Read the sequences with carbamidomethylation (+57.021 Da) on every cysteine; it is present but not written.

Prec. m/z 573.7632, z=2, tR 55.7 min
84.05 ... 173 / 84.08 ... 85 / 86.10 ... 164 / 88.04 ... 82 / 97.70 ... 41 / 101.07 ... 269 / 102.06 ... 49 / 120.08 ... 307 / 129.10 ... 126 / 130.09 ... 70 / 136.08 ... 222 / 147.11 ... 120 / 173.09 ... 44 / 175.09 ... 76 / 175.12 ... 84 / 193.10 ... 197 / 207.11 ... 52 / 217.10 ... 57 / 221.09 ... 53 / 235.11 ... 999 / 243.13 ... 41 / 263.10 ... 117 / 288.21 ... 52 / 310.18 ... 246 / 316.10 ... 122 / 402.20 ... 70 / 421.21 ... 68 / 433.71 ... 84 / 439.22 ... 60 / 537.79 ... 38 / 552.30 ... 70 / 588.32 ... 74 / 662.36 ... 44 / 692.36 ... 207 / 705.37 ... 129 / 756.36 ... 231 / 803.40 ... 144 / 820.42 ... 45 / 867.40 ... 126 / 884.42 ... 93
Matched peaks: 147.11 is y1 | 310.18 is y2 | 439.22 is y3 | 552.30 is y4 | 756.36 is y6 | 884.42 is y7 | 263.10 is b2 | 129.10 is y1-H2O | 130.09 is y1-NH3 | 421.21 is y3-H2O | 692.36 is y6-CH4SO | 820.42 is y7-CH4SO | 867.40 is y7-NH3 | 433.71 is y7-H2O(2+) | 88.04 is a1 | 235.11 is a2 | 243.13 is int LE | 84.05 is E-H2O immonium | 84.08 is K-NH3 immonium | 86.10 is L/I immonium | 101.07 is Q immonium | 102.06 is E immonium | 120.08 is F immonium | 136.08 is Y immonium
Suggested sequence: DFQGM[+15.9949]LEYK
Certainty: 99%
Alternatives: none found
Modified residues: oxidation on M5
Formula: C51H75N11O17S
Mass error: +4.8 ppm
Explained intensity: 76%
Cleavages seen: 6 of 8
Observed mass: 1145.512 Da
Order not fixed by the main ion series: D1-F2, G4-M5

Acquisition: Species in the dataset: Homo sapiens and Mus musculus. Recorded for this sample: material: cortex; genotype: wild type; treatment: immunoprecipitation with anti-CUL3; time: adult; extract: immunoprecipitate. The protein sample was treated with trypsin for digestion. Spectra from Q Exactive, fragmentation method HCD.